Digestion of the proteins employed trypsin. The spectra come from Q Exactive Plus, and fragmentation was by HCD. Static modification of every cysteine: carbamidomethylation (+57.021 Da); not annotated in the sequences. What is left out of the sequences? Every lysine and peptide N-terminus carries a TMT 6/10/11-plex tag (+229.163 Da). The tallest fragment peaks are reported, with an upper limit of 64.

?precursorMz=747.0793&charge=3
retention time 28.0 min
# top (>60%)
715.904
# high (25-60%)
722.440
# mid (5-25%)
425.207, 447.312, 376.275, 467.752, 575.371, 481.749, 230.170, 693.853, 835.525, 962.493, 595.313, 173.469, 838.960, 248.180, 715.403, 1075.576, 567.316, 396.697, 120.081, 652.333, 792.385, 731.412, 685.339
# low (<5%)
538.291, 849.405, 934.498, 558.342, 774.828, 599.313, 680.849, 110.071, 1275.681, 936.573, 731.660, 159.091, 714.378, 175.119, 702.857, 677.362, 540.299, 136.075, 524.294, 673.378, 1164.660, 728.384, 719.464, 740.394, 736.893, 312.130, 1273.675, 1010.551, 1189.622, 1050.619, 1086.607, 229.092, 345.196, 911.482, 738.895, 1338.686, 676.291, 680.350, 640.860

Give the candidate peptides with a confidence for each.
YFHN[+0.9840]GLINNTLFQAK
Confidence in the match: 0.99

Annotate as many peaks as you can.
376.275 → y(1) +K
447.312 → y(2) +A
575.371 → y(3) +Q
722.440 → y(4) +F
835.525 → y(5) +L
936.573 → y(6) +T
1050.619 → y(7) +N
1164.660 → y(8) +N
567.316 → y(13)+++
540.299 → b(2) +YF
677.362 → b(3) +H
792.385 → b(4) +N[+0.9840]
396.697 → b(4)++
849.405 → b(5) +G
425.207 → b(5)++
962.493 → b(6) +L
481.749 → b(6)++
1075.576 → b(7) +I
538.291 → b(7)++
1189.622 → b(8) +N
595.313 → b(8)++
652.333 → b(9)++ +N
702.857 → b(10)++ +T
558.342 → y(3)-NH3
693.853 → b(10)-H2O++
934.498 → a(6)
229.092 → internal NN
110.071 → imm. H
120.081 → imm. F
136.075 → imm. Y
230.170 → whole tag